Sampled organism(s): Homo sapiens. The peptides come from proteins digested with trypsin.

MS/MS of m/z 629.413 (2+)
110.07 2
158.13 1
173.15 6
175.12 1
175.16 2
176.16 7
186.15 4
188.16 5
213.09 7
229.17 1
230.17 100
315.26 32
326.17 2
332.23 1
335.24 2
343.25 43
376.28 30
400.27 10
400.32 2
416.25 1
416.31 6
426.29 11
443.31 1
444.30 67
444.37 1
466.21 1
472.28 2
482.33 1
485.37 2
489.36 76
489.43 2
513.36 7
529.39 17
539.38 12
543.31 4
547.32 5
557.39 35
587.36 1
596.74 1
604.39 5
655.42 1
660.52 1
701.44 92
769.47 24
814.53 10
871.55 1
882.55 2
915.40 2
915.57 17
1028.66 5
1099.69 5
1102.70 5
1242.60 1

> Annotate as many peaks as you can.
376.28,y1
489.36,y2
604.39,y3
701.44,y4
814.53,y5
915.57,y6
343.25,b1
444.30,b2
557.39,b3
769.47,b5
882.55,b6
587.36,y3-NH3
426.29,b2-H2O
539.38,b3-H2O
315.26,a1
416.31,a2
529.39,a3
213.09,int. PD
326.17,int. IPD
230.17,tag ion

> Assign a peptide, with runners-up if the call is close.
(tmt)-ITIPDIK(tmt)
Estimated confidence: 0.99
Runners-up: n/a

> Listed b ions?
b1, b2, b3, b5 and b6.

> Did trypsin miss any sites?
No, none.

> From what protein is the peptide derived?
Serine/threonine-protein kinase Chk1 (CHEK1, O14757), residues 254 to 260.